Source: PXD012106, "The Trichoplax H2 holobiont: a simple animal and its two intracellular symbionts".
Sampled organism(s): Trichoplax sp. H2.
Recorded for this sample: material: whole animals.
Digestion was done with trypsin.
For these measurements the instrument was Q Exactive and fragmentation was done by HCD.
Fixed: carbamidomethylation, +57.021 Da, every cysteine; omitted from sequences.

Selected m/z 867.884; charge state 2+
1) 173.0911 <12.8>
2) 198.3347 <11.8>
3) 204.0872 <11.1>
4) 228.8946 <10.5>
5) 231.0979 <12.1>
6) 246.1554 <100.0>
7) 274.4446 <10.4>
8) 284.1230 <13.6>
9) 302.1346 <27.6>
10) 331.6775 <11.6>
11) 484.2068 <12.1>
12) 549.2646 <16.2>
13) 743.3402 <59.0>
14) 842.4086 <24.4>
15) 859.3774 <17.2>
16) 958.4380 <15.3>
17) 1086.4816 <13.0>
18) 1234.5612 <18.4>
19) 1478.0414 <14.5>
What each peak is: 246.1554 y2+ +AR | 549.2646 y5+ +STD | 743.3402 y7+ +GH | 842.4086 y8+ +V | 1086.4816 y10+ +ED | 302.1346 b3+ +EAT | 284.1230 b3-H2O+ | 484.2068 b5-H2O+ | 173.0911 a2+ | 859.3774 precursor-NH3++ | 231.0979 int(TE)
What it could be:
1. EATEAFEDVGHSTDAR (90%)
Monoisotopic mass: 1733.7493 Da; Cleavages seen: 6 of 15; Source protein: Cytochrome b5 (TRIADDRAFT_38183, B3S6U7); Neutral mass: 1733.753 Da